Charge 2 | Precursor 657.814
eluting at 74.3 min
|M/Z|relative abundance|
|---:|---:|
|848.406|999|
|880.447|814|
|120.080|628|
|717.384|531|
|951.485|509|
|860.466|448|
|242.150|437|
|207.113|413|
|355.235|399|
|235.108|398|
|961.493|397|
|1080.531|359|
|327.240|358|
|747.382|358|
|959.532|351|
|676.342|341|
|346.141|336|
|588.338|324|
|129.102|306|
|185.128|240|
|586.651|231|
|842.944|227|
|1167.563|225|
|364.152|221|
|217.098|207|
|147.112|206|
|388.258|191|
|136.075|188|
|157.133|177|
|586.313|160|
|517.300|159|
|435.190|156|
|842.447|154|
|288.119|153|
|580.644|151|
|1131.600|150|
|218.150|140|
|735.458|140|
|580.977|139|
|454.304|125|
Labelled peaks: {"880.447": "y8", "120.080": "imm(F)", "717.384": "y7", "951.485": "y9", "207.113": "a2", "235.108": "b2", "1080.531": "y10", "346.141": "b3-18", "588.338": "y6", "129.102": "y1-18", "1167.563": "y11", "364.152": "b3", "217.098": "b2-18", "147.112": "y1", "388.258": "y4", "136.075": "imm(Y)", "517.300": "y5", "435.190": "b4", "288.119": "int. SEA", "218.150": "y2"}
Sequence: FSEAYEAEGLAK [very strong, 99%]
Molecular formula: C59H87N13O21
Theoretical neutral mass: 1313.6139 Da
Intensity explained: 52%
Bond coverage: 10 of 11
Taxon: Enterocloster hominis
Residues whose order the peaks leave open: G9-L10
Probably mixed in: IAGILPATESSEK, charge 2, m/z 658.36; its peaks: b2 185.128, b3 242.150, b4 355.235, y8 848.406, y9 961.493, y11 1131.600

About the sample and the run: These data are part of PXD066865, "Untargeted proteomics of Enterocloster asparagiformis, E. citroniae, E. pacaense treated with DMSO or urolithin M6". Recorded for this sample: material: cell lysate; treatment: vehicle (DMSO); time: 4 h. The protease used was trypsin. Measured on Orbitrap Fusion.